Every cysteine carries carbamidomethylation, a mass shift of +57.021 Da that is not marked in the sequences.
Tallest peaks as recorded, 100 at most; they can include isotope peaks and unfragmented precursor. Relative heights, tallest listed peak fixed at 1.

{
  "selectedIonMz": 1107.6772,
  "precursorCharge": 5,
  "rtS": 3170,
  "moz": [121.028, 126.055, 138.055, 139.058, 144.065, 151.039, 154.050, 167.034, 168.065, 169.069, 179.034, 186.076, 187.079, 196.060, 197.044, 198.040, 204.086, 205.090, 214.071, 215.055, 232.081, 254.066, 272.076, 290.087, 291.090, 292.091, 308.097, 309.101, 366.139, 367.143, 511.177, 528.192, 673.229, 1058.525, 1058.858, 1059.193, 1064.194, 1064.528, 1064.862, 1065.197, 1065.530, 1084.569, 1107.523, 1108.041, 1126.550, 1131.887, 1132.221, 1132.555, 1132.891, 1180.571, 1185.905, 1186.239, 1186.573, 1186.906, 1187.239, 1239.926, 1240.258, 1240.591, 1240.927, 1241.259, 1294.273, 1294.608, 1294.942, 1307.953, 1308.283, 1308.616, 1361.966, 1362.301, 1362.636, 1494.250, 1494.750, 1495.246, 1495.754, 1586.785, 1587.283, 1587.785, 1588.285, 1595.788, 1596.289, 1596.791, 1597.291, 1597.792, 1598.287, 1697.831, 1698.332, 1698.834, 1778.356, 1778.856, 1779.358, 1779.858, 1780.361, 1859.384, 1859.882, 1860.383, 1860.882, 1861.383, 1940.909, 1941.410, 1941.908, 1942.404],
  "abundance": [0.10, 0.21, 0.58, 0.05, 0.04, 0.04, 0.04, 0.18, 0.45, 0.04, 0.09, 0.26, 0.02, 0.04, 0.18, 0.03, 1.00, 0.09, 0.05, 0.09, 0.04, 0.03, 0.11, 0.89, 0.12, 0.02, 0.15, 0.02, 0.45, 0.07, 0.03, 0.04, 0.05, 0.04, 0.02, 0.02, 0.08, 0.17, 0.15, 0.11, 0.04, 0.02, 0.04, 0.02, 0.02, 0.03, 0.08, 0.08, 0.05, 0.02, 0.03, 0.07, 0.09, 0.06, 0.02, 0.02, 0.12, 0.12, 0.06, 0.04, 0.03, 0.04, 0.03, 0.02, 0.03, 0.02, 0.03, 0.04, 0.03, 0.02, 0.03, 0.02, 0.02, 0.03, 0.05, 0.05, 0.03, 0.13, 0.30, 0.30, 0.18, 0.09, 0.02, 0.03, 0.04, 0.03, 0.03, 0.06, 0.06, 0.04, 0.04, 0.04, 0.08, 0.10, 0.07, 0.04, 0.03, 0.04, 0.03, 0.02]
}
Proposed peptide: ELHHLQEQNVSNVFLDKEEFFIGSK, glycosylated (about 2545 Da of glycan, composition uncertain), taking the precursor as the M+2 isotope peak
Probability correct: 0.90
Observed mass: 5533.350 Da
Matched peaks: ox HexNAc fragment (138.055); ox HexNAc fragment 13C (139.058); ox HexNAc fragment (144.065); ox HexNAc-2H2O (168.065); ox HexNAc-2H2O 13C (169.069); ox HexNAc-H2O (186.076); ox HexNAc-H2O 13C (187.079); ox HexNAc (204.086); ox HexNAc 13C (205.090); ox NeuGc-H2O (290.087); ox NeuGc-H2O 13C (291.090); ox NeuGc-H2O 13C2 (292.091); ox NeuGc (308.097); ox NeuGc 13C (309.101); ox HexHexNAc (366.139); ox HexHexNAc 13C (367.143); ox Hex2HexNAc (528.192); Y1^3 (1064.194); Y1^3 13C (1064.528); Y1^3 13C2 (1064.862); Y1^3 13C3 (1065.197); y9 (1084.569); Y2^3 (1131.887); Y2^3 13C (1132.221); Y2^3 13C2 (1132.555); Y2^3 13C3 (1132.891); Y3^3 (1185.905); Y3^3 13C (1186.239); Y3^3 13C2 (1186.573); Y3^3 13C3 (1186.906); Y4^3 (1239.926); Y0^2 (1494.250); Y0^2 13C (1494.750); Y0^2 13C2 (1495.246); Y0^2 13C3 (1495.754); Y1^2 (1595.788); Y1^2 13C (1596.289); Y1^2 13C2 (1596.791); Y1^2 13C3 (1597.291); Y3^2 (1778.356); Y3^2 13C (1778.856); Y3^2 13C2 (1779.358); Y3^2 13C3 (1779.858); Y4^2 (1859.384); Y4^2 13C (1859.882); Y4^2 13C2 (1860.383); Y4^2 13C3 (1860.882)

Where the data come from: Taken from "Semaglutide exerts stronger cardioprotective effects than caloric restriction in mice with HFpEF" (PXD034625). Organism of origin: Mus musculus. The sample: material: blood plasma. For digestion, trypsin was used. Fragmentation technique: HCD.